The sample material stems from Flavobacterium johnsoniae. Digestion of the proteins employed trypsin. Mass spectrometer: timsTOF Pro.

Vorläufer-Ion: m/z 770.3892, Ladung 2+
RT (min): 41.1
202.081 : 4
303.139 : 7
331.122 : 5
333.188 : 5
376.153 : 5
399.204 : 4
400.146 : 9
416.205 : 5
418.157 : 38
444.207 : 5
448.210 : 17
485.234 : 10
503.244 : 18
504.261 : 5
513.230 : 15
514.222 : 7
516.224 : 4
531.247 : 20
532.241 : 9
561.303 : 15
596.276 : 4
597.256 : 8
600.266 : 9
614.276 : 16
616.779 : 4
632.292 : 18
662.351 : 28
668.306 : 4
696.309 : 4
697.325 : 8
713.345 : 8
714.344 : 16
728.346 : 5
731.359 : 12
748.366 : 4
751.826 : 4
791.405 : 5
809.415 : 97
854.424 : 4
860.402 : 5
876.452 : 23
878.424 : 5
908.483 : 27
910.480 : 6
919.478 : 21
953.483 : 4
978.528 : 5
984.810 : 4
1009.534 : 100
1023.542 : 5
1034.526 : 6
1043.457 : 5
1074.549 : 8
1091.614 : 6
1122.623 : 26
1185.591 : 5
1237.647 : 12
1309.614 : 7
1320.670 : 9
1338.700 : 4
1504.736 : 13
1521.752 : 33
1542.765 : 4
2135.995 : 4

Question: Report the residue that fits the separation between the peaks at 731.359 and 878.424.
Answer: The difference is 147.065, which corresponds to phenylalanine (F), residue mass 147.068.

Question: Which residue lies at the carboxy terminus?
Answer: Arginine [R].

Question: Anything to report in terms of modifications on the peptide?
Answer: None to report.

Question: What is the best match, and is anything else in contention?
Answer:
1) SNTDITVFTLDTGR: very high

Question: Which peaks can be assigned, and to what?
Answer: 202.08 b2+; 333.19 y3+; 400.15 b4-H2O+; 418.16 b4+; 444.21 int(NTDI); 448.21 y4+; 503.24 a5+; 513.23 b5-H2O+; 514.22 b5-NH3+; 531.25 b5+; 561.30 y5+; 614.28 b6-H2O+; 632.29 b6+; 662.35 y6+; 713.35 b7-H2O+; 714.34 b7-NH3+; 731.36 b7+; 791.41 y7-H2O+; 809.42 y7+; 860.40 b8-H2O+; 878.42 b8+; 908.48 y8+; 1009.53 y9+; 1074.55 b10-H2O+; 1122.62 y10+; 1237.65 y11+; 1320.67 y12-H2O+; 1338.70 y12+

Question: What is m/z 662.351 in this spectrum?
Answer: The ion at m/z 662.351 is y6+, corresponding to the last 6 residues (TLDTGR), charge 1+.

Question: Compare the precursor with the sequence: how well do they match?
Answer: m/z calculated: 770.3861. Resulting error: +4.0 ppm.

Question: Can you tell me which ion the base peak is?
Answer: At m/z 1009.534 the ion is y9+, which denotes the last 9 residues (TVFTLDTGR), charge 1+.

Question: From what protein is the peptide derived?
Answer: Adenosine 5'-phosphosulfate reductase (cysH, A5FJT3), residues 53 to 66.